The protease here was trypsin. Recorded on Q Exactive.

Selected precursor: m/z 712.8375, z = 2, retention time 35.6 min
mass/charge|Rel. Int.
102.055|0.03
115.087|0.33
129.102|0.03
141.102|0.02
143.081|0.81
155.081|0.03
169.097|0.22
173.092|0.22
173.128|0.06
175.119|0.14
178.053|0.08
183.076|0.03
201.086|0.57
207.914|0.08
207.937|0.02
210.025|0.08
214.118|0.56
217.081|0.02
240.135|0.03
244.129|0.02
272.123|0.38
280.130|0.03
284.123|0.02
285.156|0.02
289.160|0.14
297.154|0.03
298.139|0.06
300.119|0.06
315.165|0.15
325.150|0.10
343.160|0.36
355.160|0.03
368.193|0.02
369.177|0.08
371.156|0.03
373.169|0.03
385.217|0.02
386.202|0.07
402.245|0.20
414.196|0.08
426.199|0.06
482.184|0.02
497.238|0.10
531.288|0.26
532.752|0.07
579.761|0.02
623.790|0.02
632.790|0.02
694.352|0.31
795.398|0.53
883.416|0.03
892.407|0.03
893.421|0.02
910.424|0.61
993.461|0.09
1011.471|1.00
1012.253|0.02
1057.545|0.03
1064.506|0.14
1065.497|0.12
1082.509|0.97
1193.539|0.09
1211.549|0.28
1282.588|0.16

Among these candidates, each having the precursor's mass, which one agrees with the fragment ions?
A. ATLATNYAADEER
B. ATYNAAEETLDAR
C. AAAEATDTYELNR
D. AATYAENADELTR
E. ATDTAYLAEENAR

C
Matched b and y ions by option: 2 for A, 3 for B, 15 for C, 4 for D and 2 for E.

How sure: 0.99
Fragment matches: 1011.47 (y(8)) | 1082.51 (y(9)) | 143.08 (b(2)) | 910.42 (y(7)) | 201.09 (internal AE) | 214.12 (b(3)) | 795.40 (y(6)) | 272.12 (internal AAE) | 343.16 (b(4)) | 115.09 (a(2)) | 694.35 (y(5)) | 1211.55 (y(10)) | 531.29 (y(4)) | 173.09 (internal AT) | 402.25 (y(3)) | 1282.59 (y(11)) | 315.17 (a(4)) | 1064.51 (y(9)-H2O) | 175.12 (y(1)) | 289.16 (y(2)) | 497.24 (b(6)-H2O) | 325.15 (b(4)-H2O) | 993.46 (y(8)-H2O) | 1193.54 (y(10)-H2O) | 414.20 (b(5)) | 532.75 (y(9)-H2O++) | 386.20 (a(5)) | 102.06 (imm(E)) | 155.08 (internal AT-H2O) | 892.41 (y(7)-H2O) | 373.17 (internal AEAT) | 183.08 (internal AE-H2O) | 632.79 (y(11)-H2O++) | 385.22 (y(3)-NH3) | 217.08 (internal TD)